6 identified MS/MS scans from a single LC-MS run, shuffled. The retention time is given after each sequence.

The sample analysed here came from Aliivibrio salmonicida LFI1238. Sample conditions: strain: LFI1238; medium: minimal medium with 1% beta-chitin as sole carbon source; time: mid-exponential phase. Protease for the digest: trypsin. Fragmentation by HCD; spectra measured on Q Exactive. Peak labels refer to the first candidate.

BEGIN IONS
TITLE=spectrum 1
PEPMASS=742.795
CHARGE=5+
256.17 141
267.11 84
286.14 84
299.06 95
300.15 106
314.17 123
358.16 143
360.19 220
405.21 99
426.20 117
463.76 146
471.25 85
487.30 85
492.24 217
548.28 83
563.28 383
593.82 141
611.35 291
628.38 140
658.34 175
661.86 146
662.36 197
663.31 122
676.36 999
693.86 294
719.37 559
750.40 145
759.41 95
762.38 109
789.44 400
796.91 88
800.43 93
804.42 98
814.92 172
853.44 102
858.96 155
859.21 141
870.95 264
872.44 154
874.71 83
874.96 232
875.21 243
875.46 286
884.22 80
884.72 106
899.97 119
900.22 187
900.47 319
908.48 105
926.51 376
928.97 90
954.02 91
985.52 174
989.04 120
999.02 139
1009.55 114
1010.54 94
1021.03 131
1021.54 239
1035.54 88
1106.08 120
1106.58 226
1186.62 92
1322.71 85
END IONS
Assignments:
405.21	y3+
492.24	y4+
563.28	y5+
676.36	y6+
789.44	y7+
926.51	y8+
463.76	y8++
1186.62	y10+
593.82	y10++
658.34	y11++
693.86	y12++
750.40	y13++
814.92	y14++
872.44	y15++
928.97	y16++
985.52	y17++
1021.03	y18++
908.48	b8+
870.95	b15++
1106.08	b19++
1322.71	y12-CH4SO+
661.86	y12-CH4SO++
989.04	y18-CH4SO++
762.38	b7-H2O+
267.11	internal EH
300.15	internal GLE
314.17	internal EIA
358.16	internal LDE
471.25	internal ILDE
662.36	y12-CH4SO++ M+1
1021.54	y18++ M+1
1106.58	b19++ M+1
Candidates:
  LTGLEHEKILDEYKALLDEIAELM(ox)HILASTER (confidence 0.99)
Retention time: 68.5 min

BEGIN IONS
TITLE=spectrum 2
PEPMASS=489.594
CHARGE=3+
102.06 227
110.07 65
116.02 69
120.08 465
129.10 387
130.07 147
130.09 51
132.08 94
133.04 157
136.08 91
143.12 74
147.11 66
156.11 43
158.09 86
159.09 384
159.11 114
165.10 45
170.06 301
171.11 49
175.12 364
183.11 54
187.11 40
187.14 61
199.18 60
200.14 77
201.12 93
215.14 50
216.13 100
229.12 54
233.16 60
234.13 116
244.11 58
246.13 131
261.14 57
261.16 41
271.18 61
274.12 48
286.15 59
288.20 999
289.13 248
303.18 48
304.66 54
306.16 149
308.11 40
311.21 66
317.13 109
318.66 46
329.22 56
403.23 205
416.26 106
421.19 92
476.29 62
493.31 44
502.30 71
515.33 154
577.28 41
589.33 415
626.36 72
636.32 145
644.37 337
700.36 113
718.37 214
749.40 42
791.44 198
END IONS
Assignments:
175.12	y1+
288.20	y2+
403.23	y3+
502.30	y4+
589.33	y5+
718.37	y6+
216.13	b2+
329.22	b3+
476.29	b4+
636.32	b5+
318.66	b5++
749.40	b6+
158.09	y1-NH3+
271.18	y2-NH3+
700.36	y6-H2O+
311.21	b3-H2O+
159.11	internal SV-CO
187.11	internal SV
201.12	internal DL-CO
229.12	internal DL
233.16	internal LF-CO
246.13	internal C(cam)I-CO
261.16	internal LF
274.12	internal C(cam)I
308.11	internal FC(cam)
421.19	internal LFC(cam)
102.06	immonium E
120.08	immonium F
133.04	immonium C(cam)
Candidates:
  SKLFC(cam)IESVDLR (confidence 0.99)
Retention time: 33.5 min

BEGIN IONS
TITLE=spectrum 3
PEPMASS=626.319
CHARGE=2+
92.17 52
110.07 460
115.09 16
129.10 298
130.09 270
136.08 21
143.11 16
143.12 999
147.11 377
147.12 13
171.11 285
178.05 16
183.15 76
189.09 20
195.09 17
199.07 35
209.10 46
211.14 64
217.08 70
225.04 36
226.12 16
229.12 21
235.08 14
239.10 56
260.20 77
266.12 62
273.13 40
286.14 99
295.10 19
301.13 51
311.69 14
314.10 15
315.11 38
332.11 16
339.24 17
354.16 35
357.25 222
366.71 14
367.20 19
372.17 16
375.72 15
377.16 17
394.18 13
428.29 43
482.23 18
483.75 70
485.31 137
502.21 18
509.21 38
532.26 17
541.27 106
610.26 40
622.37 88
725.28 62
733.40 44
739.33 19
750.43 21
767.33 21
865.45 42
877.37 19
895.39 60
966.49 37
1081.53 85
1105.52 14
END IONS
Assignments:
147.11	y1+
260.20	y2+
357.25	y3+
428.29	y4+
485.31	y5+
622.37	y6+
311.69	y6++
750.43	y7+
375.72	y7++
865.45	y8+
966.49	y9+
483.75	y9++
1081.53	y10+
541.27	y10++
171.11	b2+
286.14	b3+
502.21	b5+
767.33	b7+
895.39	b9+
1105.52	b11+
129.10	y1-H2O+
130.09	y1-NH3+
339.24	y3-H2O+
733.40	y7-NH3+
367.20	y7-NH3++
532.26	y10-H2O++
877.37	b9-H2O+
143.12	a2+
183.15	internal PL-CO
189.09	internal DT-CO
195.09	internal HG
199.07	internal DT-H2O
211.14	internal PL
217.08	internal DT
226.12	internal GAP
229.12	internal ID
266.12	internal QH
314.10	internal DTD-H2O
332.11	internal DTD
394.18	internal QHGA
110.07	immonium H
Candidates:
  GIDTDQHGAPLK (confidence 0.99)
Retention time: 13.9 min

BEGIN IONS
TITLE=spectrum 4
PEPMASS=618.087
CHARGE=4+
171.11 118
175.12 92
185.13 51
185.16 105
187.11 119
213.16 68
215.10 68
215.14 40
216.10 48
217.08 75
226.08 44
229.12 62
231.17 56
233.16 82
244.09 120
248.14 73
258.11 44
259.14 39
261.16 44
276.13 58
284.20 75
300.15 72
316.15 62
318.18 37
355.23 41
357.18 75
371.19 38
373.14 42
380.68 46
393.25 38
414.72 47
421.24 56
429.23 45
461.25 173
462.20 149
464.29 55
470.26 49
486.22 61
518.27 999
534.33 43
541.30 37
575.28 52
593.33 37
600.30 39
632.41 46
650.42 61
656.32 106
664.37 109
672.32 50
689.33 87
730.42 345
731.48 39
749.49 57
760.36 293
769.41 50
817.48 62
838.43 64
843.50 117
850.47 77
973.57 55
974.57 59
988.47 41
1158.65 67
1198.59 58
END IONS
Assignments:
175.12	y1+
461.25	y4+
518.27	y5+
730.42	y7+
843.50	y8+
1158.65	y11+
171.11	b2+
284.20	b3+
355.23	b4+
470.26	b5+
541.30	b6+
656.32	b7+
769.41	b8+
1198.59	b12+
259.14	y2-NH3+
600.30	y6-NH3+
838.43	b9-H2O+
185.13	internal AL
185.16	internal VI-CO
187.11	internal SV
213.16	internal VI
215.10	internal DV
215.14	internal IT
216.10	internal NE-CO
217.08	internal TD
226.08	internal NE-H2O
229.12	internal DL
244.09	internal NE
258.11	internal ADA
300.15	internal LAD
316.15	internal DLS
357.18	internal NEI
371.19	internal ALAD
373.14	internal ADAD
429.23	internal ITDV
Candidates:
  VALADADLSVNEITDVILVGGQTR (confidence 0.99)
Likely interfering peptide: QPLVLVVLATDEQSQSVAEGFLK/4 at m/z 618.59, with y4+ 464.29, y5+ 593.33, b6+ 650.42, y6+ 664.37, b7+ 749.49, y8+ 850.47
Retention time: 64.8 min

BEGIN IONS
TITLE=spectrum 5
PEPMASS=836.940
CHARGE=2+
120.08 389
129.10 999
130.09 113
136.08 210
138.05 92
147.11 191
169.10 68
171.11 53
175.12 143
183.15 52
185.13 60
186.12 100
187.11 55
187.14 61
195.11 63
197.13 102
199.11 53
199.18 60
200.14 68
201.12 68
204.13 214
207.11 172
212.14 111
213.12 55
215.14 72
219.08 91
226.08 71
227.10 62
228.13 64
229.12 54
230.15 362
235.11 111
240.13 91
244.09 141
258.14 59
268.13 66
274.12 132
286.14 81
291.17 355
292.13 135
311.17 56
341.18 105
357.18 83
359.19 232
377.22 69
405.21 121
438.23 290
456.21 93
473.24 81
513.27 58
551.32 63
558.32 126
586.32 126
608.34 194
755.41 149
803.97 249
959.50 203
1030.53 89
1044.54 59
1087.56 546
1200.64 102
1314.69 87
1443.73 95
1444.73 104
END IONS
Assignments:
147.11	y1+
204.13	y2+
291.17	y3+
438.23	y4+
551.32	y5+
608.34	y6+
755.41	y7+
959.50	y9+
1030.53	y10+
1087.56	y11+
1200.64	y12+
1314.69	y13+
1443.73	y14+
230.15	b2+
359.19	b3+
473.24	b4+
586.32	b5+
129.10	y1-H2O+
130.09	y1-NH3+
186.12	y2-H2O+
187.11	y2-NH3+
212.14	b2-H2O+
213.12	b2-NH3+
341.18	b3-H2O+
456.21	b4-NH3+
558.32	a5+
171.11	internal IG
200.14	internal NI-CO
207.11	internal FS-CO
226.08	internal EN-H2O
228.13	internal NI
235.11	internal FS
240.13	internal KE-H2O
244.09	internal EN
258.14	internal KE
274.12	internal FSG-H2O
292.13	internal FSG
357.18	internal ENI
405.21	internal GLFS
120.08	immonium F
1444.73	y14+ M+1
Candidates:
  TKENIGAGFFGLFSGK (confidence 0.99)
Retention time: 43.7 min

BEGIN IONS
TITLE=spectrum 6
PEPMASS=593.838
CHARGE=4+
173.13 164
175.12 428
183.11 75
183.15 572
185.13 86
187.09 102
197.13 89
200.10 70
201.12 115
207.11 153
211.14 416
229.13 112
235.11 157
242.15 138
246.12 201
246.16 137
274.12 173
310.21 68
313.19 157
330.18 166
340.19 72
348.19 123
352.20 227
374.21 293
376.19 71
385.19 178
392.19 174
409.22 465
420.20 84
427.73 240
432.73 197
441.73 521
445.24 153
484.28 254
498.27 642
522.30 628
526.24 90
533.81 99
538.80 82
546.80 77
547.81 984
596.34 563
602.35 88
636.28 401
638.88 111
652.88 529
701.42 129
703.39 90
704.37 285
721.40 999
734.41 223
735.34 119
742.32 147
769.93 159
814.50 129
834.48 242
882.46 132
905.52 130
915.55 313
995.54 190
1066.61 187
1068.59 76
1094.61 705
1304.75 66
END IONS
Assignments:
175.12	y1+
246.16	y2+
409.22	y3+
522.30	y4+
721.40	y6+
834.48	y7+
905.52	y8+
1068.59	y9+
235.11	b2+
385.19	b7++
882.46	b8+
441.73	b8++
995.54	b9+
498.27	b9++
1094.61	b10+
547.81	b10++
596.34	b11++
1304.75	b12+
652.88	b12++
734.41	b13++
769.93	b14++
229.13	y2-NH3+
392.19	y3-NH3+
704.37	y6-NH3+
274.12	b3-H2O+
376.19	b7-H2O++
432.73	b8-H2O++
538.80	b10-H2O++
207.11	a2+
1066.61	a10+
183.15	internal PI-CO
185.13	internal AI
197.13	internal VP
200.10	internal QA
211.14	internal PI
242.15	internal IQ
310.21	internal IVP
313.19	internal AIQ
374.21	internal PIY
445.24	internal PIYA
Candidates:
  FSGRPHSIIVPIYAIQAIYAR (confidence 0.99)
Likely interfering peptide: VTFLPIENQVSEMNR/3 at m/z 592.97, with b2+ 201.12, b3+ 348.19, y3+ 420.20, y5+ 636.28, y6+ 735.34
Retention time: 43.3 min